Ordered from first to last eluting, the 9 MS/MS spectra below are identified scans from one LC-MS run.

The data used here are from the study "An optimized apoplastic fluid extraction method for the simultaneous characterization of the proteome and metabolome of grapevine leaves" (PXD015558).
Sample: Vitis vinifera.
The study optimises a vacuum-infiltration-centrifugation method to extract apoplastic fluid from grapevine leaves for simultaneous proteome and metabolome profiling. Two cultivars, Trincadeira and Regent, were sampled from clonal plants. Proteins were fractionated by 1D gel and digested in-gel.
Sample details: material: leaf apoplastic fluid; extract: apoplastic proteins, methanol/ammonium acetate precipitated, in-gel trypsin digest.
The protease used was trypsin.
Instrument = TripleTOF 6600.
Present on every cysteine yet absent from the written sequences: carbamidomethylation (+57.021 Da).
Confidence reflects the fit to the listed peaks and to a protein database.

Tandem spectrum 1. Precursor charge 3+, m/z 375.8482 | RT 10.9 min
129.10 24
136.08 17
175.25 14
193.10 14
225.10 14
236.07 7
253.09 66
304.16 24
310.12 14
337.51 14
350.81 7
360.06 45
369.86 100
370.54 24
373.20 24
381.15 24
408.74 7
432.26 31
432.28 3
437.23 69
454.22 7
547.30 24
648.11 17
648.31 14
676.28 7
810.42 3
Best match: DHGAPTDKER, probability 0.99
Error: +1.5 ppm | Precursor neutral mass: 1124.523 Da
Fragment assignments:
ion	m/z
y2 +ER	304.16
y3 +K	432.26
y4 +D	547.30
y5 +T	648.31
y6++ +P	373.20
y8++ +GA	437.23
b2 +DH	253.09
b3 +G	310.12
b4 +A	381.15
b7-H2O	676.28
a2	225.10

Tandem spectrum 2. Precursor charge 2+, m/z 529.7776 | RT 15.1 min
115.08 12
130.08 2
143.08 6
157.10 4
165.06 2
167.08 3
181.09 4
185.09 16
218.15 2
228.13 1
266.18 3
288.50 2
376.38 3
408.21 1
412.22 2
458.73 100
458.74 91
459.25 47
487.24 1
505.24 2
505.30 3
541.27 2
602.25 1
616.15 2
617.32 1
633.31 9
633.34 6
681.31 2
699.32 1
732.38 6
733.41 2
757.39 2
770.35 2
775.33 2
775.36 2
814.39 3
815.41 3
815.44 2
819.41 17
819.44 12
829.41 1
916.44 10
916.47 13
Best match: AAPSVQESAAK, probability 0.99
Error: +0.2 ppm | Precursor neutral mass: 1057.541 Da
Fragment assignments:
ion	m/z
y2 +AK	218.15
y5 +ESA	505.24
y6 +Q	633.31
y7 +V	732.38
y8 +S	819.41
y9 +P	916.47
y9++	458.74
b2 +AA	143.08
b8	770.35
y1-NH3	130.08
y5-H2O	487.24
b5-H2O	408.21
a2	115.08
internal-PSVQ	412.22
y9++ isotope	459.25

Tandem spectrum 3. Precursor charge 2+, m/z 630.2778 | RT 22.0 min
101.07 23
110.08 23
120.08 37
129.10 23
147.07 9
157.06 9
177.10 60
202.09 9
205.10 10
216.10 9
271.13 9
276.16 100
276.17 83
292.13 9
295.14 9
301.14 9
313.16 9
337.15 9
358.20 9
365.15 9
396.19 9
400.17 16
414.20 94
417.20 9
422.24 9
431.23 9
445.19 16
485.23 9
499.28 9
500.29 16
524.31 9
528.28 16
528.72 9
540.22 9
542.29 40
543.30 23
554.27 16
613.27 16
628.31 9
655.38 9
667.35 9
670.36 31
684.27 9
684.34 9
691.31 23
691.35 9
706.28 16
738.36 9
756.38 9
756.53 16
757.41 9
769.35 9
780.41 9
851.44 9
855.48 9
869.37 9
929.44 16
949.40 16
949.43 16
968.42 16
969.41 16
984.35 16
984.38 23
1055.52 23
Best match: GFSGGYHYDTR, probability 0.99
Error: +3.4 ppm | Precursor neutral mass: 1258.541 Da
Fragment assignments:
ion	m/z
y2 +TR	276.17
y4 +YD	554.27
y5 +H	691.31
y8 +GGY	968.42
b2 +GF	205.10
b3 +S	292.13
b7	706.28
b8 +Y	869.37
b9 +D	984.38
y5-H2O++	337.15
a2	177.10
internal-SGG	202.09
internal-SGGY	365.15
imm F	120.08
y8 isotope	969.41

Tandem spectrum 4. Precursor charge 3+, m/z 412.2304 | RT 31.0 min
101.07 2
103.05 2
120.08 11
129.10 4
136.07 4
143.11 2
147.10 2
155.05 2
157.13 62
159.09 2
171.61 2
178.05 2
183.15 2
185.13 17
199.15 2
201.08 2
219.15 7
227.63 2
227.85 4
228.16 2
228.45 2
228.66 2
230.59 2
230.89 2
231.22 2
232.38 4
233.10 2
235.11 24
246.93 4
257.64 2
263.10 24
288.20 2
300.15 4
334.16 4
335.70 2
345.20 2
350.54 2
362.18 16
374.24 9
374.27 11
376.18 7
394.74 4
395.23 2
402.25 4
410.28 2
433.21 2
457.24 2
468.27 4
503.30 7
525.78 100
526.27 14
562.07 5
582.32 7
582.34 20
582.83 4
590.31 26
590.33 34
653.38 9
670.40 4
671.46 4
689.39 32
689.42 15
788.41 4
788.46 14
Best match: ALDFVVSEARK, probability 0.99
Error: -1.9 ppm | Precursor neutral mass: 1233.669 Da
Fragment assignments:
ion	m/z
y3 +ARK	374.24
y4 +E	503.30
y5 +S	590.33
y6 +V	689.39
y6++	345.20
y7 +V	788.46
y7++	394.74
y8++ +F	468.27
y9++ +D	525.78
y10++ +L	582.32
b2 +AL	185.13
b3 +D	300.15
y1-H2O	129.10
a2	157.13
internal-VV	199.15
internal-DF-CO	235.11
internal-DF	263.10
internal-DFV	362.18
imm F	120.08

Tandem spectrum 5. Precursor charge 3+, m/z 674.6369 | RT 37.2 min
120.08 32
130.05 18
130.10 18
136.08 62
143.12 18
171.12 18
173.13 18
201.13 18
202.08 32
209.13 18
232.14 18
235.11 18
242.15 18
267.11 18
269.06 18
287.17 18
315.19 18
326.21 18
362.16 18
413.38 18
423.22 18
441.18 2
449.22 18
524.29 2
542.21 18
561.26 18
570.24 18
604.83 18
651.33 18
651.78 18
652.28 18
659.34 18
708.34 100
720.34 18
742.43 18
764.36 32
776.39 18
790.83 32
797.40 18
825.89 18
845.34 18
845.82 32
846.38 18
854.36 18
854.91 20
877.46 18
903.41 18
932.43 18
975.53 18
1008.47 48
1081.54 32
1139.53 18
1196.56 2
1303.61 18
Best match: GGSLQNYYMYHGGTNFGR, probability 0.90
Error: +1.9 ppm | Precursor neutral mass: 2020.889 Da
Fragment assignments:
ion	m/z
y2 +GR	232.14
y6	651.33
y7 +G	708.34
y9 +YH	1008.47
y10 +M	1139.53
y10++	570.24
y11++ +Y	651.78
y14++ +QNY	854.36
b3 +GGS	202.08
b7	720.34
y10-H2O++	561.26
y14-H2O++	845.34
internal-NYY	441.18
imm F	120.08
imm Y	136.08
y11++ isotope	652.28

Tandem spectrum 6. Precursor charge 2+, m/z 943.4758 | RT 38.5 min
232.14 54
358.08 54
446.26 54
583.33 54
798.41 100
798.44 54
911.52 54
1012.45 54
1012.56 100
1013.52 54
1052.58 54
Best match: GLTQDEMVTLSGAHTIGR, probability 0.90
Error: +0.4 ppm | Precursor neutral mass: 1884.937 Da
Fragment assignments:
ion	m/z
y2 +GR	232.14
y4 +TI	446.26
y5 +H	583.33
y8 +SGA	798.41
y9 +L	911.52
y10 +T	1012.56

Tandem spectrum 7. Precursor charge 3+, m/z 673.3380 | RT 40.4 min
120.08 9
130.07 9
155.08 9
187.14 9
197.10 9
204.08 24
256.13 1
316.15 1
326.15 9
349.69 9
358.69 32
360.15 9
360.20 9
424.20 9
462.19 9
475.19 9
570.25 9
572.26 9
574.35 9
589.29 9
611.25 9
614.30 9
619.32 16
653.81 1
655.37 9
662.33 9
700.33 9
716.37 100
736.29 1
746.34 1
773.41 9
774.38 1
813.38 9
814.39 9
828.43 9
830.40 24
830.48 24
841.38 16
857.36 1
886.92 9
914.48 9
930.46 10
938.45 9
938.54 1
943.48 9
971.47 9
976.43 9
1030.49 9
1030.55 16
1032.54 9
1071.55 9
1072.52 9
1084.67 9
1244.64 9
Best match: LDSGQSWTITVNPGTTNAR, probability 0.90
Error: +2.8 ppm | Precursor neutral mass: 2016.992 Da
Fragment assignments:
ion	m/z
y3 +NAR	360.20
y6 +GTT	619.32
y7 +P	716.37
y7++	358.69
y8 +N	830.40
y10 +TV	1030.55
y12 +TI	1244.64
b3 +LDS	316.15
y7-H2O++	349.69
y8-NH3	813.38
y12-NH3++	614.30
y15-H2O++	814.39
y17-NH3++	886.92
b6-H2O	570.25
b8-H2O	857.36
b9-NH3	971.47
b10-H2O	1071.55
b10-NH3	1072.52
internal-PG	155.08
internal-PGT	256.13
internal-SGQS	360.15

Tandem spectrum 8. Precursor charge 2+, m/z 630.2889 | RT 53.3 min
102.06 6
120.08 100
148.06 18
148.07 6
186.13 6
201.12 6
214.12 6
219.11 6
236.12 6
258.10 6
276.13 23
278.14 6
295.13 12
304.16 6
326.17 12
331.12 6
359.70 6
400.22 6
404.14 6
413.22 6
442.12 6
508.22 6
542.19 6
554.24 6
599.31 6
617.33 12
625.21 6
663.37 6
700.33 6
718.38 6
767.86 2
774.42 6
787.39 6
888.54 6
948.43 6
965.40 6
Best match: VGFALETCSFE, probability 0.99
Error: +7.3 ppm | Precursor neutral mass: 1258.563 Da
Fragment assignments:
ion	m/z
y1 +E	148.06
y2 +F	295.13
y4 +CS	542.19
b3 +VGF	304.16
b6 +ALE	617.33
b7 +T	718.38
b9 +CS	965.40
y5-H2O	625.21
b6-H2O	599.31
internal-FA	219.11
internal-GFA	276.13
imm E	102.06
imm F	120.08

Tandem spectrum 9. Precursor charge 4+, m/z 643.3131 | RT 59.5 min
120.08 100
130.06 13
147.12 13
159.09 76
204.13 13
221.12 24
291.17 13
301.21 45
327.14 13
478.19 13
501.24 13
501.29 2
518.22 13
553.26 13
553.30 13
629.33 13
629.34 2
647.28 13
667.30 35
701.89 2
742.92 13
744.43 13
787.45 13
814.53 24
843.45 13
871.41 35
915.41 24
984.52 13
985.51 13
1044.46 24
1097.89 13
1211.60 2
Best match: IALSHGYEIINWEETFNDFGSK, probability 0.90
Error: +4.2 ppm | Precursor neutral mass: 2569.223 Da
Fragment assignments:
ion	m/z
y1 +K	147.12
y3 +GS	291.17
y5 +DF	553.26
y6 +N	667.30
y8 +TF	915.41
y9 +E	1044.46
b8	871.41
b9 +I	984.52
b11 +IN	1211.60
internal-TFND	478.19
imm F	120.08